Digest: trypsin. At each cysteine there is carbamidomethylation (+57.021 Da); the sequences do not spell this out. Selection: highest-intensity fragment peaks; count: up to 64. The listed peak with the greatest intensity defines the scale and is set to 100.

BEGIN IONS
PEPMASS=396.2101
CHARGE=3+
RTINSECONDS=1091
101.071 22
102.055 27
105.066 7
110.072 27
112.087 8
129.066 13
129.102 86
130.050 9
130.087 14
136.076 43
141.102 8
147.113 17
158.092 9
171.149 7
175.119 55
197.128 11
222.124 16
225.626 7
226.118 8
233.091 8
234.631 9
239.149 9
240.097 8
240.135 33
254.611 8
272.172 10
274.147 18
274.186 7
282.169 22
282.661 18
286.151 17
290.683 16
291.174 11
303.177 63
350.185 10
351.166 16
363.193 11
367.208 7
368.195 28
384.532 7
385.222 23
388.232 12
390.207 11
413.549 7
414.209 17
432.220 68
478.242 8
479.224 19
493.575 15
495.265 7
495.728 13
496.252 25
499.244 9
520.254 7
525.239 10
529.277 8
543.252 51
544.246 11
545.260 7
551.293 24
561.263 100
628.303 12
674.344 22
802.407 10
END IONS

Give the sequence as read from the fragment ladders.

Precursor record: m/z 396.2101 | charge 3+ | neutral mass 1185.608 Da.

y series, reading in from the C-terminus, initial value water plus a proton (19.018):
y1 175.119: +156.101 = R
y2 303.177: +128.058 = Q
y3 432.220: +129.043 = E
y4 561.263: +129.043 = E
y5 674.344: +113.081 = L/I
y6 802.407: +128.063 = Q
Last y ion to MH+: 384.21 = residues left unassigned

From these steps alone: (384.21 Da)QLEEQR. Read L as L or I.

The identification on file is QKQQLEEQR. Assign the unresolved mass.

QKQ accounts for the 384.21 gap (calc. 384.212).
Whole peptide: calculated 1185.610 Da, measured 1185.608.

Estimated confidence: 99%
Fragment matches: y1 = 175.119 | y2 = 303.177 | y3 = 432.220 | y4 = 561.263 | y5 = 674.344 | y6 = 802.407 | b3 = 385.222 | y1-NH3 = 158.092 | y2-NH3 = 286.151 | y3-H2O = 414.209 | y4-H2O = 543.252 | b2-H2O = 239.149 | b2-NH3 = 240.135 | b3-H2O = 367.208 | b3-NH3 = 368.195 | b4-H2O = 495.265 | b4-NH3 = 496.252 | a1 = 101.071 | p-H2O(3+) = 390.207 | imm. E = 102.055 | imm. R-NH3 = 112.087